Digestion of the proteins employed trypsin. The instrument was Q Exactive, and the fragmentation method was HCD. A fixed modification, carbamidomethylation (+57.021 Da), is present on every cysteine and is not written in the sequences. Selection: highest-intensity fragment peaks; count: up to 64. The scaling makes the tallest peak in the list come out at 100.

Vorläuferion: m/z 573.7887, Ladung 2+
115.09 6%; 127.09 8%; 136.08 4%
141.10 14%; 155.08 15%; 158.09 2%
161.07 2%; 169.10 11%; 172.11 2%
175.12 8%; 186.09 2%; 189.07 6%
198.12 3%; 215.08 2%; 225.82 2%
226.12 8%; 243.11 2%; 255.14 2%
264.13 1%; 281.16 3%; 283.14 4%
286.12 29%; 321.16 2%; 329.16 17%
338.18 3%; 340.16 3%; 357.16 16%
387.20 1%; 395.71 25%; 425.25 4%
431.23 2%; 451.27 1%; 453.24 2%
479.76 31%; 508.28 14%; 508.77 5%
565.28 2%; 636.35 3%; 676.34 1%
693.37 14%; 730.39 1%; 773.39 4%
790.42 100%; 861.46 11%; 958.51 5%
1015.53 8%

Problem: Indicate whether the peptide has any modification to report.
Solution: None.

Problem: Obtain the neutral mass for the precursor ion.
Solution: Using (m/z − 1.00728) × 2, the mass is 1145.563 Da.

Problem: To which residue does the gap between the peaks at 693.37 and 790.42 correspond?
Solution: The observed gap, 97.05, agrees with the residue mass of proline (P), 97.05.

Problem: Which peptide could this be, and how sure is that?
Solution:
  MGPAPGQGLYR | very high

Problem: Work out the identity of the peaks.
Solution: 127.09: int(GP-CO), 136.08: Y immonium, 141.10: int(PA-CO), 155.08: int(GP), 158.09: y1-NH3, 161.07: a2, 169.10: int(PA), 175.12: y1, 186.09: int(GQ), 189.07: b2, 226.12: int(GPA), 243.11: int(GQG), 283.14: int(PGQ), 286.12: b3, 321.16: y2-NH3, 329.16: a4, 338.18: y2, 357.16: b4, 387.20: y7-NH3++, 395.71: y7++, 431.23: y8++, 451.27: y3, 453.24: int(PGQGL), 479.76: y9++, 565.28: p-NH3++, 636.35: y5, 676.34: y6-NH3, 693.37: y6, 773.39: y7-NH3, 790.42: y7, 861.46: y8, 958.51: y9, 1015.53: y10

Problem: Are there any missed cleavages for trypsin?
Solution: Count: 0.

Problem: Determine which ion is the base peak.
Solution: Peak m/z 790.42 -> y7: the last 7 residues (PGQGLYR), charge 1+.

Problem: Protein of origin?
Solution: SWI/SNF-related matrix-associated actin-dependent regulator of chromatin subfamily D member 1 (SMARCD1, Q96GM5), residues 40 to 50.